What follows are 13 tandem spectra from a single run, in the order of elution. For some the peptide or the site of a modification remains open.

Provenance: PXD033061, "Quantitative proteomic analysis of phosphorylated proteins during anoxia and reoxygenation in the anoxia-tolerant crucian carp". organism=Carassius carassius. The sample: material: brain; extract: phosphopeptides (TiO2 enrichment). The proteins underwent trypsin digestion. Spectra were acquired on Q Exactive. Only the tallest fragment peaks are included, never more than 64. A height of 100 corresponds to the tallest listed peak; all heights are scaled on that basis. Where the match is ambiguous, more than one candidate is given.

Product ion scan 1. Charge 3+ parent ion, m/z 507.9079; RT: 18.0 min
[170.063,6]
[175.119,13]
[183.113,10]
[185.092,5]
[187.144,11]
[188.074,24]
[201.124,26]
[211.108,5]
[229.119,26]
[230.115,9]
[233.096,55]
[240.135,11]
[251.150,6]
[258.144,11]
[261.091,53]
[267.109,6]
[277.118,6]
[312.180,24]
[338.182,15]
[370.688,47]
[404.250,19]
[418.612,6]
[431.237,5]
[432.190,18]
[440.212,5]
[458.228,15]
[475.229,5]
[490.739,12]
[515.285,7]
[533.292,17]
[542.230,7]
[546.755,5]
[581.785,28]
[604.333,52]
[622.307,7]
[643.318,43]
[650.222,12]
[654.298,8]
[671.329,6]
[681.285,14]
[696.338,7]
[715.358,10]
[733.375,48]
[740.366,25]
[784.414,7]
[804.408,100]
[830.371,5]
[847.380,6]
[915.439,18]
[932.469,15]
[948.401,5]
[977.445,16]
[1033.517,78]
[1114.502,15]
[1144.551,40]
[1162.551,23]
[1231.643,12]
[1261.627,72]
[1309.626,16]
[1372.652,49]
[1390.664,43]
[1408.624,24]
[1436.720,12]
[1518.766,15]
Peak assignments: 201.124 -> internal-EV-CO, 211.108 -> internal-EV-H2O, 229.119 -> internal-EV, 230.115 -> internal-TQ, 233.096 -> a2, 258.144 -> y2-H2O, 261.091 -> b2, 404.250 -> y3, 458.228 -> y8-NH3(2+), 515.285 -> y4-H2O, 533.292 -> y4, 581.785 -> y10(2+), 604.333 -> y5, 622.307 -> y11-H2O(2+), 715.358 -> y6-H2O, 733.375 -> y6, 804.408 -> y7, 915.439 -> y8-NH3, 932.469 -> y8, 1033.517 -> y9, 1144.551 -> y10-H2O, 1162.551 -> y10, 1261.627 -> y11, 1372.652 -> y12-H2O, 1390.664 -> y12
Peptide candidates:
#1 MEVETQAEAEKEK (prob. 99%)
Modifications: none; Neutral mass: 1520.702 Da; Order not shown by the fragments: K11-K13

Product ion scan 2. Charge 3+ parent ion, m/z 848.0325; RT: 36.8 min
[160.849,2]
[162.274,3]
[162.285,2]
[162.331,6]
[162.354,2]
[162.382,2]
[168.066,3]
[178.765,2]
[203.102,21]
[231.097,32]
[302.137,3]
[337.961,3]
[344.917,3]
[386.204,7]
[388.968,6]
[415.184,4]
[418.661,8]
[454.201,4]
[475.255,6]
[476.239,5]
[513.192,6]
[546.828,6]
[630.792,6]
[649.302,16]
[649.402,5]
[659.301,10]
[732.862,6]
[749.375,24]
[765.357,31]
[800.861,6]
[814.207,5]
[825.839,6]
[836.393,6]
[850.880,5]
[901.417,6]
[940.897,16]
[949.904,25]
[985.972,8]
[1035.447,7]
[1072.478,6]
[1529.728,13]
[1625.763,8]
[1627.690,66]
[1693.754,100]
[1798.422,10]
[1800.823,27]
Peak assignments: 203.102 -> a2, 231.097 -> b2, 302.137 -> b3, 415.184 -> internal-DGIE, 475.255 -> y5, 513.192 -> b6-H2O, 630.792 -> y13-H3PO4(2+), 659.301 -> y7-H3PO4, 765.357 -> y16-H3PO4(2+), 800.861 -> y17-H3PO4(2+), 836.393 -> y18-H3PO4(2+), 940.897 -> y19-H2O(2+), 949.904 -> y19(2+), 985.972 -> y21-H3PO4(2+), 1529.728 -> y16-H3PO4, 1627.690 -> y16, 1800.823 -> y19-H3PO4
Peptide candidates:
#1 TEAGDGIEAAPATEGDATKS[Phospho]DGEAAK (prob. 80%)
#2 TEAGDGIEAAPATEGDAT[Phospho]KSDGEAAK (prob. 10%)
Neutral mass: 2541.076 Da

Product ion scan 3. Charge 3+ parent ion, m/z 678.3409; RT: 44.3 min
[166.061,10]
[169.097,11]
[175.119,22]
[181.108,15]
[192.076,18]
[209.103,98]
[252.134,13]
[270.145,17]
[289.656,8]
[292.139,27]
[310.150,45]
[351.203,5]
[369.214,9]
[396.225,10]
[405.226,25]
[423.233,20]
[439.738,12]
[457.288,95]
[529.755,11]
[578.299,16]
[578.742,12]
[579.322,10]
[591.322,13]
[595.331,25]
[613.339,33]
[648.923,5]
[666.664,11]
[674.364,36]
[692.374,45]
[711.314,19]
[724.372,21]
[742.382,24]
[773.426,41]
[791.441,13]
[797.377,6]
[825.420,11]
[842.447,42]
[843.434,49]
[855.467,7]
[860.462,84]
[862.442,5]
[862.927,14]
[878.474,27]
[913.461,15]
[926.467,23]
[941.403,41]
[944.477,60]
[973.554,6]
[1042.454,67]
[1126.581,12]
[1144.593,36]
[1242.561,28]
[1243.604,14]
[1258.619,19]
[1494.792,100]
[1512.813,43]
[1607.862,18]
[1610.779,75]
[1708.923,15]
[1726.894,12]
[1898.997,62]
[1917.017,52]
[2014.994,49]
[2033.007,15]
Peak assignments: 169.097 -> internal-PA, 175.119 -> y1, 181.108 -> a2, 209.103 -> b2, 252.134 -> internal-PAT-H2O, 270.145 -> internal-PAT, 292.139 -> b3-H2O, 310.150 -> b3, 369.214 -> internal-PATV, 396.225 -> b8(2+), 405.226 -> b4-H2O, 423.233 -> b4, 439.738 -> b9(2+), 457.288 -> y4, 591.322 -> b6, 613.339 -> y6-H3PO4, 674.364 -> b7-H2O, 692.374 -> b7, 711.314 -> y6, 742.382 -> y7-H3PO4, 773.426 -> b8-H2O, 791.441 -> b8, 797.377 -> y15-NH3(2+), 843.434 -> y8-H3PO4, 860.462 -> b9-H2O, 862.442 -> y16(2+), 878.474 -> b9, 941.403 -> y8, 944.477 -> y9-H3PO4, 973.554 -> b10-H2O, 1042.454 -> y9, 1144.593 -> y11-H3PO4, 1242.561 -> y11, 1512.813 -> y15-H3PO4, 1610.779 -> y15, 2033.007 -> precursor
Peptide candidates:
#1 AHTLPATVSLTTESS[Phospho]PGKR (prob. 85%)
#2 AHTLPATVSLTTES[Phospho]SPGKR (prob. 15%)
Modifications: phosphorylation on S15; Neutral mass: 2032.001 Da; Order not shown by the fragments: A1-H2, P5-A6, T12-E13, S14-S15, P16-K18

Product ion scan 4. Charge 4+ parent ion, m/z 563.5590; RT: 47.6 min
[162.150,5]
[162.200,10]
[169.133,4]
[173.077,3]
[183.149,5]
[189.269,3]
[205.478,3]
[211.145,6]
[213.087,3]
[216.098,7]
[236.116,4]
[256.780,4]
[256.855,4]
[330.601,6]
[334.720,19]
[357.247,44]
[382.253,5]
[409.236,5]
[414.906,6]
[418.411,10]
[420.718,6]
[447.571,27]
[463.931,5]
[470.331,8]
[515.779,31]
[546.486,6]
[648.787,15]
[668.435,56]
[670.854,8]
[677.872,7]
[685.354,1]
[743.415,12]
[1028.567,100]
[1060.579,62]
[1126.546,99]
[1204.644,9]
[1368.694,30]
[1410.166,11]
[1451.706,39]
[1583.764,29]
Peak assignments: 216.098 -> internal-TN, 334.720 -> y6(2+), 357.247 -> y3, 382.253 -> b3, 470.331 -> y4, 668.435 -> y6, 743.415 -> b13-H3PO4(2+), 1060.579 -> b9-H3PO4, 1368.694 -> b11, 1451.706 -> b12-H2O, 1583.764 -> b13
Peptide candidates:
#1 KPRPVRPC[Carbamidomethyl]S[Phospho]PITNPTLPLK (prob. 85%)
#2 KPRPVRPC[Carbamidomethyl]SPIT[Phospho]NPTLPLK (prob. 5%)
Modifications: carbamidomethylation on C8 and phosphorylation on S9; Neutral mass: 2250.207 Da; Order not shown by the fragments: K1-R3, P4-I11, T12-N13, P14-T15, P17-K19

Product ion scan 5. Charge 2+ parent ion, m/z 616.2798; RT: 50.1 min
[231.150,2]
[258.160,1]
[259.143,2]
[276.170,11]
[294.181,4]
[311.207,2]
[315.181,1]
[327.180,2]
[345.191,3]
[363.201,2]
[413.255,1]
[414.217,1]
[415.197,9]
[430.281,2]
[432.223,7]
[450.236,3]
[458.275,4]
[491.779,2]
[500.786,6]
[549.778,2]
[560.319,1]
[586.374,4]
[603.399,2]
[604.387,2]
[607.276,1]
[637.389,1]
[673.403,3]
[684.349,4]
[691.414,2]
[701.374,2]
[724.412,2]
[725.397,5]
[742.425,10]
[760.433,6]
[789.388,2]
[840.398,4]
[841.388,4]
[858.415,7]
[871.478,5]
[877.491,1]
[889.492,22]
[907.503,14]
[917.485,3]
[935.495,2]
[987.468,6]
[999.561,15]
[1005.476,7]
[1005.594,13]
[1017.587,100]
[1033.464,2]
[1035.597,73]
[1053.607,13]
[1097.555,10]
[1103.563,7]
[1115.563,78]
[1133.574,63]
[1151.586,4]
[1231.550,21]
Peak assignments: 258.160 -> b2-H2O, 259.143 -> b2-NH3, 276.170 -> b2, 294.181 -> y2, 345.191 -> b3-H3PO4, 363.201 -> y3-H3PO4, 450.236 -> y4-H3PO4, 458.275 -> b4-H3PO4, 586.374 -> b5-H3PO4, 607.276 -> precursor-H2O(2+), 673.403 -> b6-H3PO4, 684.349 -> b5, 691.414 -> y6-H3PO4, 789.388 -> y6, 840.398 -> b7-H3PO4, 858.415 -> y7-H3PO4, 987.468 -> b8-H3PO4, 1005.476 -> y8-H3PO4, 1231.550 -> precursor
Peptide candidates:
#1 KFS[Phospho]LKSS[Phospho]FK (prob. 85%)
Modifications: phosphorylation on S3 and phosphorylation on S7; Neutral mass: 1230.545 Da; Order not shown by the fragments: K1-F2, L4-K5, S6-S7, F8-K9

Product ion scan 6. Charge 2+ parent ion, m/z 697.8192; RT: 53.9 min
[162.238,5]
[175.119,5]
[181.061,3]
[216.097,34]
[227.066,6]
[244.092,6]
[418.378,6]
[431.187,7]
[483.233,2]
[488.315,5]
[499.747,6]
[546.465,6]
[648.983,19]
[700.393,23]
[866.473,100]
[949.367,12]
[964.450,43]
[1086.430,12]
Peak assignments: 175.119 -> y1, 216.097 -> b2, 431.187 -> b4, 488.315 -> y4, 700.393 -> y6, 866.473 -> y8-H3PO4, 964.450 -> y8
Peptide candidates:
#1 SQNTPS[Phospho]PDTVIR (prob. 90%)
Modifications: phosphorylation on S6; Neutral mass: 1393.624 Da; Order not shown by the fragments: S1-Q2, N3-T4, P5-S6, P7-D8, T9-I11

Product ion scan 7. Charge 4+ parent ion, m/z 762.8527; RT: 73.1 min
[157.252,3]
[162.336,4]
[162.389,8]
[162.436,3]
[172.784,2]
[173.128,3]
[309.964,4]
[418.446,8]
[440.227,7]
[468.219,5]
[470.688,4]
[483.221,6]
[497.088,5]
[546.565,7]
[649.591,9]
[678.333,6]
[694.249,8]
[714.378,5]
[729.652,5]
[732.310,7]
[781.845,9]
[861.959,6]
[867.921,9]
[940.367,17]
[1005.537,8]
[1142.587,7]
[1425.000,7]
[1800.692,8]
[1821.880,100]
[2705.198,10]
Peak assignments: 440.227 -> b4-H3PO4, 470.688 -> b8(2+), 694.249 -> b6-H2O, 867.921 -> y15(2+), 940.367 -> b8, 1005.537 -> y8, 1142.587 -> y9, 1821.880 -> y16
Peptide candidates:
#1 RDS[Phospho]VSSLDSTVSSGVHPDHPEQYEVIK (prob. 45%)
#2 RDSVS[Phospho]SLDSTVSSGVHPDHPEQYEVIK (prob. 5%)
#3 RDSVSS[Phospho]LDSTVSSGVHPDHPEQYEVIK (prob. 5%)
Neutral mass: 3047.382 Da

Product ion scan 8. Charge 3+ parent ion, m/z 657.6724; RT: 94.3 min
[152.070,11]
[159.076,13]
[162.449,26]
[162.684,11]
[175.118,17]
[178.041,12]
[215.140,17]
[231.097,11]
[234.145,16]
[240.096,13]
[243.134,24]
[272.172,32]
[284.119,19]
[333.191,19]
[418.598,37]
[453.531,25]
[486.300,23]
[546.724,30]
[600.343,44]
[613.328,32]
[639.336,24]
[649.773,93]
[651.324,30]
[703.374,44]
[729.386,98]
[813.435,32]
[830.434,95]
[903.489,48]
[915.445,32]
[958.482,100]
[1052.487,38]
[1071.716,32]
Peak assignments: 159.076 -> internal-SA, 175.118 -> y1, 215.140 -> a2, 231.097 -> internal-TE, 243.134 -> b2, 272.172 -> y2, 486.300 -> y4, 600.343 -> y5, 613.328 -> b5, 729.386 -> y6, 813.435 -> b7, 830.434 -> y7, 958.482 -> y9
Peptide candidates:
#1 LEEQLLSAEGATENTLPR (prob. 99%)
Modifications: none; Neutral mass: 1969.995 Da; Order not shown by the fragments: L1-E2, E3-L5, L6-S7, A8-E9, G10-A11, T15-L16

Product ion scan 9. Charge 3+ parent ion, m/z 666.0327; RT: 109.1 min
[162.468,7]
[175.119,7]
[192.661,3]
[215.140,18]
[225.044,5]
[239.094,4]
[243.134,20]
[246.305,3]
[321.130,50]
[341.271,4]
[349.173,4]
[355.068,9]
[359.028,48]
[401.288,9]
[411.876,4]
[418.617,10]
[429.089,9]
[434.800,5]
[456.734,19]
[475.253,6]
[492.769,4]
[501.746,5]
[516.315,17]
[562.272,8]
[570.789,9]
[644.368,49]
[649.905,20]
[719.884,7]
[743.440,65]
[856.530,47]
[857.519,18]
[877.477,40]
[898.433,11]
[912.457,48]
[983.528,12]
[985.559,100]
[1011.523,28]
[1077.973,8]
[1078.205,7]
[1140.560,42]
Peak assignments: 175.119 -> y1, 215.140 -> a2, 243.134 -> b2, 401.288 -> y3, 456.734 -> b8(2+), 516.315 -> y4, 562.272 -> b10-NH3(2+), 570.789 -> b10(2+), 644.368 -> y5, 743.440 -> y6, 856.530 -> y7, 877.477 -> y15(2+), 912.457 -> b8, 983.528 -> a9, 985.559 -> y8, 1011.523 -> b9, 1140.560 -> b10
Peptide candidates:
#1 LEAVRDNNVELVQDILR (prob. 99%)
Modifications: none; Neutral mass: 1995.076 Da; Order not shown by the fragments: L1-E2, A3-N8

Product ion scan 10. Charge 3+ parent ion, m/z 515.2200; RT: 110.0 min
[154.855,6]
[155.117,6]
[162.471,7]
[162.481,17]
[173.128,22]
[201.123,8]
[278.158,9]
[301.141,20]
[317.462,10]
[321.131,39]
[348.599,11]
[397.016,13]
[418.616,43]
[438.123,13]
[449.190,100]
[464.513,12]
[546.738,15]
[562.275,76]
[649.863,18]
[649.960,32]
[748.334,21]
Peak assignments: 173.128 -> a2, 201.123 -> b2, 449.190 -> y3, 562.275 -> y4, 748.334 -> y6
Peptide candidates:
#1 SLAES[Phospho]IDDALNC[Carbamidomethyl]R (prob. 85%)
#2 S[Phospho]LAESIDDALNC[Carbamidomethyl]R (prob. 5%)
Modifications: phosphorylation on S5 and carbamidomethylation on C12; Neutral mass: 1542.638 Da; Order not shown by the fragments: S1-L2, A3-D7, D8-A9, N11-R13

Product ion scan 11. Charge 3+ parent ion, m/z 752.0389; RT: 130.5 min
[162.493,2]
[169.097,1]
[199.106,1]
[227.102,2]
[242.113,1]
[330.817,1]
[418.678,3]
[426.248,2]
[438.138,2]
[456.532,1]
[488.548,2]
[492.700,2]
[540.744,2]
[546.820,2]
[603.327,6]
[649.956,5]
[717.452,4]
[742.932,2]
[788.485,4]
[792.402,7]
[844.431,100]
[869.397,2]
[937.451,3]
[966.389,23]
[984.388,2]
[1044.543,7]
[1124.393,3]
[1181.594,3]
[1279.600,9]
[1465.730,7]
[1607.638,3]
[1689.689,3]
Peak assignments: 242.113 -> internal-PGS, 426.248 -> b4-H3PO4, 492.700 -> b8(2+), 603.327 -> y5, 844.431 -> y8, 966.389 -> b8-H2O, 984.388 -> b8, 1044.543 -> y10, 1279.600 -> b11-H2O
Peptide candidates:
#1 RSS[Phospho]IMNQSLLSIPGSPFPSR (prob. 45%)
#2 RS[Phospho]SIMNQSLLSIPGSPFPSR (prob. 40%)
Neutral mass: 2253.095 Da

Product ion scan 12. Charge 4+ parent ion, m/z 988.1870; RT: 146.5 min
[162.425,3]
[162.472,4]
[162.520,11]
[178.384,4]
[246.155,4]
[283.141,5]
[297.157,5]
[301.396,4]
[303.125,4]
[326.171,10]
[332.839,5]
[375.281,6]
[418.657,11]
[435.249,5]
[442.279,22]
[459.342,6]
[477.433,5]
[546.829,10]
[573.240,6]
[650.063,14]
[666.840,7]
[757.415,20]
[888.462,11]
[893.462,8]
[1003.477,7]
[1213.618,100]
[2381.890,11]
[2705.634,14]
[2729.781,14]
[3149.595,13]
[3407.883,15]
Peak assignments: 246.155 -> y2, 283.141 -> b3-H3PO4, 326.171 -> internal-PLD, 442.279 -> y4, 757.415 -> y7, 888.462 -> y8, 1003.477 -> y9, 1213.618 -> y11
Peptide candidates:
#1 VNS[Phospho]LC[Carbamidomethyl]TEDES[Phospho]PHKQFSTSSIDLTPLDMDSLPVAR (prob. 10%)
#2 VNSLC[Carbamidomethyl]TEDES[Phospho]PHKQFS[Phospho]TSSIDLTPLDMDSLPVAR (prob. 5%)
#3 VNSLC[Carbamidomethyl]TEDES[Phospho]PHKQFSTSS[Phospho]IDLTPLDMDSLPVAR (prob. 5%)
#4 VNSLC[Carbamidomethyl]TEDES[Phospho]PHKQFSTS[Phospho]SIDLTPLDMDSLPVAR (prob. 5%)
Neutral mass: 3948.719 Da

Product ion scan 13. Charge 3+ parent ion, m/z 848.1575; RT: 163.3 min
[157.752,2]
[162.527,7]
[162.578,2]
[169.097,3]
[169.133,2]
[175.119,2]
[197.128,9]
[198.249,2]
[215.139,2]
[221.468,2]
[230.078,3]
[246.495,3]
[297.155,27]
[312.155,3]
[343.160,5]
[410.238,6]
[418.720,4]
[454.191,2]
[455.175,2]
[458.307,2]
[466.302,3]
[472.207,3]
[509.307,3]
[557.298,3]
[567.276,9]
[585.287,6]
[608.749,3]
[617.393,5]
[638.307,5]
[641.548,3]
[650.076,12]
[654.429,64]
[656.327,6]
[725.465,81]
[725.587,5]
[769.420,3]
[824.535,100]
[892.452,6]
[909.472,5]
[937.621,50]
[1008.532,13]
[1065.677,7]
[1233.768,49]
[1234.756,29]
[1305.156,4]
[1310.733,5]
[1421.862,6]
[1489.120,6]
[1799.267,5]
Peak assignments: 169.097 -> internal-PA, 169.133 -> internal-PV-CO, 175.119 -> y1, 197.128 -> internal-PV, 215.139 -> a2, 230.078 -> internal-DN, 297.155 -> internal-PAQ, 343.160 -> internal-IDN, 410.238 -> internal-PAQL, 454.191 -> b4-H2O, 455.175 -> b4-NH3, 458.307 -> y4, 472.207 -> b4, 509.307 -> internal-PAQLV, 567.276 -> b5-H2O, 585.287 -> b5, 617.393 -> y12(2+), 638.307 -> b6-H2O, 654.429 -> y6, 656.327 -> b6, 725.465 -> y7, 824.535 -> y8, 892.452 -> b9-NH3, 909.472 -> b9, 937.621 -> y9, 1008.532 -> b10, 1065.677 -> y10, 1233.768 -> y12, 1421.862 -> y14
Peptide candidates:
#1 EIDNLAGPVVLSTPAQLVAPVIVAR (prob. 99%)
Modifications: none; Neutral mass: 2541.451 Da; Order not shown by the fragments: E1-N4, G7-V9, S12-T13, P14-A15, P20-V21, I22-A24